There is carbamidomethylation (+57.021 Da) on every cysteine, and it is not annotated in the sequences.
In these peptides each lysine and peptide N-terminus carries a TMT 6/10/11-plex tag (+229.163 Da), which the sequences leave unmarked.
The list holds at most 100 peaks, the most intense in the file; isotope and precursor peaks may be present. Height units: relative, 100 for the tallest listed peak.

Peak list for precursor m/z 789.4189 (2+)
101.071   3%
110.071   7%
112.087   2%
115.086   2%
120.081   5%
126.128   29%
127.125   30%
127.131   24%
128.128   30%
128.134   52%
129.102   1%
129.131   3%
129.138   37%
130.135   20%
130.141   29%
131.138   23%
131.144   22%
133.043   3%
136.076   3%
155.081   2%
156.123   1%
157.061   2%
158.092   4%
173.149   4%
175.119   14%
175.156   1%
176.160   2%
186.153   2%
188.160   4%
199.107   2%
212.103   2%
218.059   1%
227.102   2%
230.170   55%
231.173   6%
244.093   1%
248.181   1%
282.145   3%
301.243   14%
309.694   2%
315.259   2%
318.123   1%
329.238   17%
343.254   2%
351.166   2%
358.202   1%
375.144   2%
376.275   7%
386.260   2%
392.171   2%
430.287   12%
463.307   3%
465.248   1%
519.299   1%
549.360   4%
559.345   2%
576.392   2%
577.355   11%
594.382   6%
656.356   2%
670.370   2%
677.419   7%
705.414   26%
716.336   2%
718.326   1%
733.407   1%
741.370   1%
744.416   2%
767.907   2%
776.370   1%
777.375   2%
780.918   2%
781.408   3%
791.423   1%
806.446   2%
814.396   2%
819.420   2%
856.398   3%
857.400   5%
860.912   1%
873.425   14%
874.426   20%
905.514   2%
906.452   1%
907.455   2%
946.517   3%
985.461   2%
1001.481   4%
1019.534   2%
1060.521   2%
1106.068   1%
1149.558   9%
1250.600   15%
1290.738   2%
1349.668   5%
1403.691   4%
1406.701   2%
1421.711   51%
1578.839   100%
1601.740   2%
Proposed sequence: VTFQPPSSIGCR 0.99
Monoisotopic mass: 1576.8235 Da
Cleavages seen: 7 of 11
Protein: Shootin-1 (SHTN1, A0MZ66)
Protein's organism: Homo sapiens
Observed mass: 1576.823 Da
Order not fixed by the main ion series: P6-I9, G10-C11
Ion assignments: 101.07: imm. Q; 112.09: imm. R-NH3; 120.08: imm. F; 126.13: reporter; 127.13: reporter; 127.13: reporter; 128.13: reporter; 128.13: reporter; 129.13: reporter; 129.14: reporter; 130.14: reporter; 130.14: reporter; 131.14: reporter; 131.14: reporter; 133.04: imm. C(cam); 158.09: y1-NH3; 175.12: y1; 230.17: cleaved tag; 231.17: cleaved tag M+1; 282.15: internal-PPS; 301.24: a1; 318.12: y2-NH3; 329.24: b1; 375.14: y3-NH3; 392.17: y3; 430.29: b2; 549.36: a3; 559.35: b3-H2O; 577.36: b3; 677.42: a4; 705.41: b4; 776.37: y7; 856.40: y8-NH3; 873.43: y8; 1001.48: y9

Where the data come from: The sample derives from Homo sapiens. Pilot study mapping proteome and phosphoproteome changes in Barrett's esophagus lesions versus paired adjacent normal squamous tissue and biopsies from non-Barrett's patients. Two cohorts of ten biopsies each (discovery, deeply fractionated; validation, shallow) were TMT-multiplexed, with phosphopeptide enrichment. Sample details: material: esophageal biopsy; multiplexed: Barrett's esophagus, paired adjacent normal and non-Barrett's control biopsies. Enzyme: trypsin. Instrument = Q Exactive HF-X. These are deconvoluted peaks, so an ion of higher charge, the precursor included, can appear at its 1+ m/z.